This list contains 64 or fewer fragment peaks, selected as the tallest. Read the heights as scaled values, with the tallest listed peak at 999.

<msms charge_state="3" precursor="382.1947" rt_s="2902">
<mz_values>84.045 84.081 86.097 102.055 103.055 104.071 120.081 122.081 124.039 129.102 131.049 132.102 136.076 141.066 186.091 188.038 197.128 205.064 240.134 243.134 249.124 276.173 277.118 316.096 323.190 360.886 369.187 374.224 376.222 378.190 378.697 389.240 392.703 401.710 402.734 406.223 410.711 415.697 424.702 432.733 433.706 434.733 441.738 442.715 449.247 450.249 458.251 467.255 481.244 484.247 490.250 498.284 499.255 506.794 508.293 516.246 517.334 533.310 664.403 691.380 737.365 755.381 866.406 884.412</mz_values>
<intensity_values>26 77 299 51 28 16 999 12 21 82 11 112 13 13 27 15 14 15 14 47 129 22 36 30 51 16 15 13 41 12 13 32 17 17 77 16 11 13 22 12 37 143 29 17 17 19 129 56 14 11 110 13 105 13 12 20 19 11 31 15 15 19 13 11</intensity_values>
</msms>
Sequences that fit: {"FEGM[+15.9949]FKKEL": 0.99}
PTMs: oxidation on M4
Formula: C53H81N11O15S
Matched intensity: 71%
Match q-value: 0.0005
Protein match: ER membrane protein complex subunit 3 (EMC3, Q9P0I2)
Protein's organism: Homo sapiens
Order not shown by the fragments: K7-E8
Fragment annotation: {"132.102": "y1", "389.240": "y3", "517.334": "y4", "664.403": "y5", "406.223": "y6(2+)", "434.733": "y7(2+)", "499.255": "y8(2+)", "277.118": "b2", "243.134": "y2-H2O", "374.224": "y6-CH4SO(2+)", "402.734": "y7-CH4SO(2+)", "467.255": "y8-CH4SO(2+)", "490.250": "y8-H2O(2+)", "249.124": "a2", "205.064": "int(GM[+15.9949])", "533.310": "int(FKKE)", "84.045": "imm E-H2O", "84.081": "imm K-NH3", "86.097": "imm L/I", "102.055": "imm E", "120.081": "imm F"}

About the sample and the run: Derived from Homo sapiens. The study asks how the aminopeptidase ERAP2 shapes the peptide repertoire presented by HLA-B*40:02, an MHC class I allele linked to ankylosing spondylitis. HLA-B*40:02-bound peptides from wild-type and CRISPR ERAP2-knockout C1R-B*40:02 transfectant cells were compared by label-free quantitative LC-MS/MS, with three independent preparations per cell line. Experimental condition: strain: HMy2.C1R transfected with HLA-B*40:02; material: B lymphoblastoid cells; extract: HLA class I-bound peptides (W6/32 immunoaffinity, acid elution). Digestion protocol: none (no protease). Fragment spectra were generated by HCD and measured on Q Exactive.